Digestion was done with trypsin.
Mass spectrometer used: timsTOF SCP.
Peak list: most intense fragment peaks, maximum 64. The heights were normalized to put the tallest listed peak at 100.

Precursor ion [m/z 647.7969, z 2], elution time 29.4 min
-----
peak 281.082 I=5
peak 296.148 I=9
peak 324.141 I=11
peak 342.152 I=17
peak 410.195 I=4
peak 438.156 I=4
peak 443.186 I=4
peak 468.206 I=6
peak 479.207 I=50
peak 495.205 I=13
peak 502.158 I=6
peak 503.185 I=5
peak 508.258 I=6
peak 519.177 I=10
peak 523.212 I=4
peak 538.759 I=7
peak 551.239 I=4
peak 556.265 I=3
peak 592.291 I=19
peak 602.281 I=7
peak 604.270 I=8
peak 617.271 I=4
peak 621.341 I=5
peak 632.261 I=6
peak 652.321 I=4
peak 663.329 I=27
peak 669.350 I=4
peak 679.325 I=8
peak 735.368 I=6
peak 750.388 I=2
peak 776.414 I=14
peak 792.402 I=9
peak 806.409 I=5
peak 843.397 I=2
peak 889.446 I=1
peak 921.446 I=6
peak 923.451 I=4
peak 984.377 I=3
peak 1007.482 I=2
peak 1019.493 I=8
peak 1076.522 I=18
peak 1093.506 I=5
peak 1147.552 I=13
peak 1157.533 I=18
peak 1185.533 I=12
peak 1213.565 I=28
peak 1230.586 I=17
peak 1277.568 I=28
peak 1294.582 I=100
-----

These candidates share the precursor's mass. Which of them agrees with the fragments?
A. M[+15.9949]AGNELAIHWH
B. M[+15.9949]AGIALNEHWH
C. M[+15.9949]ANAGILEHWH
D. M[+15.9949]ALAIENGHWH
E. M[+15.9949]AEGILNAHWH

Answer: A

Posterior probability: 99%
Assignments:
- y2-H2O, 324.141
- y2, 342.152
- y3, 479.207
- b5-NH3, 502.158
- int AIHW, 508.258
- b5, 519.177
- y9++, 538.759
- y4, 592.291
- a6, 604.270
- b6, 632.261
- y5, 663.329
- y6, 776.414
- b9-CH4SO, 889.446
- y8, 1019.493
- y9, 1076.522
- y10, 1147.552
- precursor, 1294.582